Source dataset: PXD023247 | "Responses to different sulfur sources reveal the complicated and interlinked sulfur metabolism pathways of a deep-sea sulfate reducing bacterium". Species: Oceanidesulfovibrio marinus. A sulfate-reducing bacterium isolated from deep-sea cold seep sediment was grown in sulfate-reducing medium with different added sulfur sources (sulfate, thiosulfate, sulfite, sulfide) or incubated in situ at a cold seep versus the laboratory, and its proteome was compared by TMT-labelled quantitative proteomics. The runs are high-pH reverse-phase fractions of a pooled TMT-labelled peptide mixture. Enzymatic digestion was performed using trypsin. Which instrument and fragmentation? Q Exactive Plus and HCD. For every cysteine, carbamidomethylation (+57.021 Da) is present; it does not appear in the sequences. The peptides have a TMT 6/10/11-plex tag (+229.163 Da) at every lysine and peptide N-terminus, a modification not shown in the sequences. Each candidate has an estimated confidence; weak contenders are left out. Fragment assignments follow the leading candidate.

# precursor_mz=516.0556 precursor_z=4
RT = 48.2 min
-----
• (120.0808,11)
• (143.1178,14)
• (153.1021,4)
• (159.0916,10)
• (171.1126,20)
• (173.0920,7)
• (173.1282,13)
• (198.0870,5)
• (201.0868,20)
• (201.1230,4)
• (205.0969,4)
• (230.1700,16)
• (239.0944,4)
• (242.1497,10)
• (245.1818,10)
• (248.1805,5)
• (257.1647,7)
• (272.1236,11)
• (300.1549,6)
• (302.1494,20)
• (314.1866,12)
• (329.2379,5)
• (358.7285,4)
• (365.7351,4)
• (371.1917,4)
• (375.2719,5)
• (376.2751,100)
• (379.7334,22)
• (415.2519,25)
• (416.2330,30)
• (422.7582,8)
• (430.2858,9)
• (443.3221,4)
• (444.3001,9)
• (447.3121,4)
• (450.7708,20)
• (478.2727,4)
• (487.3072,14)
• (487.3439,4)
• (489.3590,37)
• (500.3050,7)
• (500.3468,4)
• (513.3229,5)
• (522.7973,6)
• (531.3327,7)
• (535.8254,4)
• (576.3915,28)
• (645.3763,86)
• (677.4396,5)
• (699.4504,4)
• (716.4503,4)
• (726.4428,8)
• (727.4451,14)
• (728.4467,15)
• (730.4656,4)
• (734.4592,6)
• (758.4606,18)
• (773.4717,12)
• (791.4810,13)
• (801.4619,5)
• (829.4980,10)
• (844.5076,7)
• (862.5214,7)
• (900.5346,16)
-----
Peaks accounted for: {"y1+": 376.2751, "y2+": 489.3590, "y2++": 245.1818, "y3+": 576.3915, "y4+": 677.4396, "y5+": 734.4592, "y6+": 791.4810, "y7+": 862.5214, "b2+": 430.2858, "b3+": 531.3327, "b4+": 645.3763, "b5+": 758.4606, "b6+": 829.4980, "b7+": 900.5346, "y5-H2O+": 716.4503, "y5-H2O++": 358.7285, "y6-H2O+": 773.4717, "y7-H2O+": 844.5076, "y7-H2O++": 422.7582, "y9-H2O++": 522.7973, "b3-H2O+": 513.3229, "a5+": 730.4656, "internal-AV-CO": 143.1178, "internal-AV": 171.1126, "internal-AE-CO": 173.0920, "internal-SL-CO": 173.1282, "internal-AE": 201.0868, "internal-SL": 201.1230, "internal-AAV": 242.1497, "internal-AEA": 272.1236, "internal-VAE": 300.1549, "internal-AVAE": 371.1917, "tag ion": 230.1700}
Sequence: SLTNLAAVAEAGGTSLK, 99%
PTMs: only the fixed ones; Chemical formula: C84[13C]8H159N21[15N]2O29; Calculated mass: 2060.1883 Da; Precursor error: +2.4 ppm; Intensity explained: 64%; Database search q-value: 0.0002; Neutral mass: 2060.193 Da